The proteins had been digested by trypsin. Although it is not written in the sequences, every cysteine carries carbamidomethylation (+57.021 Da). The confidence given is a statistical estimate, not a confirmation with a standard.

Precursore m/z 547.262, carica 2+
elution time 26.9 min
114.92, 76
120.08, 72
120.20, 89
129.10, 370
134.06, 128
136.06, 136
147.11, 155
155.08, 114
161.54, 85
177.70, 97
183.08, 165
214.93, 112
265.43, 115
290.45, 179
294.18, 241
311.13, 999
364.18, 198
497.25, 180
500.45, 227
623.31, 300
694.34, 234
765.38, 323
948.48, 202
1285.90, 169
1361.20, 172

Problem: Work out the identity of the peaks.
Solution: y1 147.11 | y2 294.18 | y5 623.31 | y6 694.34 | y7 765.38 | y1-H2O 129.10 | b2-H2O 183.08 | b3-H2O 311.13 | imm. F 120.08

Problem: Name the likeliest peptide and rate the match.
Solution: {"EAQAAAEEFK": 0.99}

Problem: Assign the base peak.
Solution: m/z 311.13 represents b3-H2O, namely the first 3 residues (EAQ), charge 1+ after loss of water.

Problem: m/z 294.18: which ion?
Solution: The peak at m/z 294.18 is assigned to y2, which represents the last 2 residues (FK), charge 1+.